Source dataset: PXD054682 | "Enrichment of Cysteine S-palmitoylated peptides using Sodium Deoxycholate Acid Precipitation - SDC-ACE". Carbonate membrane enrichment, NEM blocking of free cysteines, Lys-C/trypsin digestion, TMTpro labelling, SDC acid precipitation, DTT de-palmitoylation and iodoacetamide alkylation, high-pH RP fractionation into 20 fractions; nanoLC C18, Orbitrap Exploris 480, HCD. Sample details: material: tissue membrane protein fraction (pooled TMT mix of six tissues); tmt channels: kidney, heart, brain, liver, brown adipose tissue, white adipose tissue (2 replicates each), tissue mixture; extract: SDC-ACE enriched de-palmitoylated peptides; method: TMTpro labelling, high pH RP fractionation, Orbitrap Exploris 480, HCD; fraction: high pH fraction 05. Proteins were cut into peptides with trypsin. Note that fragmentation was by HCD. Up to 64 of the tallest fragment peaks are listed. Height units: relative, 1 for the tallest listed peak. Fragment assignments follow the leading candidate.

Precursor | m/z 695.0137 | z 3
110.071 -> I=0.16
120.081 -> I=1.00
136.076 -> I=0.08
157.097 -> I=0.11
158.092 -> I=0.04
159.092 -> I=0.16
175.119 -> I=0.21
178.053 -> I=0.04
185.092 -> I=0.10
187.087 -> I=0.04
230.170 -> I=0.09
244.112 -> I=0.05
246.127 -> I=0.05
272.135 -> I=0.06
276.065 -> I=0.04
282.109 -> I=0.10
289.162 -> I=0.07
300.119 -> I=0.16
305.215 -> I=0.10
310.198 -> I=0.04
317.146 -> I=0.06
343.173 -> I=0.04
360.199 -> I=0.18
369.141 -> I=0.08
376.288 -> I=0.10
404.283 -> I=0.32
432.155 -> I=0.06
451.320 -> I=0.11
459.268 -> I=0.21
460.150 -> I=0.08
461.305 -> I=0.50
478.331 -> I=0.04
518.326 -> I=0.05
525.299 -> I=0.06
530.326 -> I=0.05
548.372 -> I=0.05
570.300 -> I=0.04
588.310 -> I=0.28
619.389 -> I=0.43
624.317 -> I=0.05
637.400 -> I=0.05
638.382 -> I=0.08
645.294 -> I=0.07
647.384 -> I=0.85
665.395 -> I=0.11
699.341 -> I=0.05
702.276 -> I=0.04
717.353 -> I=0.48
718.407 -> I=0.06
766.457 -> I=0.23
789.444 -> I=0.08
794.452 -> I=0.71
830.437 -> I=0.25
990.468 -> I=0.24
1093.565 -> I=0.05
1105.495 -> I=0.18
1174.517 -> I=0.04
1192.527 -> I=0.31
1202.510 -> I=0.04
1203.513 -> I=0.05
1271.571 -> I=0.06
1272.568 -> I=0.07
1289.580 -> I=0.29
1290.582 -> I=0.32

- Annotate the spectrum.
  175.119 -> y1 | 289.162 -> y2 | 360.199 -> y3 | 459.268 -> y4 | 588.310 -> y5 | 717.353 -> y6 | 830.437 -> y7 | 990.468 -> y8 | 1105.495 -> y9 | 1192.527 -> y10 | 1289.580 -> y11 | 645.294 -> y11^2 | 404.283 -> b1 | 461.305 -> b2 | 647.384 -> b3 | 794.452 -> b4 | 1093.565 -> b7 | 158.092 -> y1-NH3 | 272.135 -> y2-NH3 | 343.173 -> y3-NH3 | 570.300 -> y5-H2O | 699.341 -> y6-H2O | 1174.517 -> y10-H2O | 1271.571 -> y11-H2O | 376.288 -> a1 | 619.389 -> a3 | 766.457 -> a4 | 157.097 -> int(PS-CO) | 185.092 -> int(PS) | 276.065 -> int(DC[Carbamidomethyl]) | 282.109 -> int(PSD-H2O) | 300.119 -> int(PSD) | 460.150 -> int(PSDC[Carbamidomethyl]) | 702.276 -> int(PSDC[Carbamidomethyl]LE) | 120.081 -> Imm-F | 159.092 -> Imm-W | 305.215 -> whole tag | 1272.568 -> y11-H2O 13C | 1290.582 -> y11 13C

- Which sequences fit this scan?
  #1 [TMTpro]-VGWFPSDC[Carbamidomethyl]LEEVANR (prob. 99%)

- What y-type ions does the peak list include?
  y1, y2, y3, y4, y5, y6, y7, y8, y9, y10 and y11.

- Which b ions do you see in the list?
  b1, b2, b3, b4 and b7.

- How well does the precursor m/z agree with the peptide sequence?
  Calculation gives m/z 695.0128, hence an error of +1.3 ppm.

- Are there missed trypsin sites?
  No missed sites.